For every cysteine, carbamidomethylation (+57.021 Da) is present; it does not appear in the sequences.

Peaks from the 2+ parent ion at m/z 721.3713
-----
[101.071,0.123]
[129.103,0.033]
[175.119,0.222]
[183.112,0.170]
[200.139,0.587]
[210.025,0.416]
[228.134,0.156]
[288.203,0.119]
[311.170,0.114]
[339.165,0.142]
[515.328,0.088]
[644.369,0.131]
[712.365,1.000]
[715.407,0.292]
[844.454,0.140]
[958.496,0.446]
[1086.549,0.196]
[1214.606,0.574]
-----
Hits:
1. QVGAQNEAEQVLR [very high, 99%]
Chemical formula: C59H100N20O22
Precursor mass error: -2.8 ppm
Cleavages seen: 9 of 12
Protein match: Heme biosynthesis protein (PP_0189, Q88RE2)
Organism: Pseudomonas putida
Order not shown by the fragments: Q1-V2, G3-A4, Q10-V11
Fragment assignments:
| m/z | ion |
|---|---|
| 175.119 | y1+ |
| 288.203 | y2+ |
| 515.328 | y4+ |
| 644.369 | y5+ |
| 715.407 | y6+ |
| 844.454 | y7+ |
| 958.496 | y8+ |
| 1086.549 | y9+ |
| 1214.606 | y11+ |
| 228.134 | b2+ |
| 339.165 | b4-NH3+ |
| 101.071 | a1+ |
| 200.139 | a2+ |
| 712.365 | prec-H2O++ |

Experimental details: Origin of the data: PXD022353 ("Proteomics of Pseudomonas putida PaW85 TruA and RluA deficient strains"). Sample origin: Pseudomonas putida KT2440. Recorded for this sample: strain: PaW85 (KT2440 isogenic); material: whole cells; genotype: wild type; medium: M9 glucose + casamino acids; time: mid-log phase. Digestion enzyme: trypsin. Measurements were performed with LTQ Orbitrap XL as the instrument.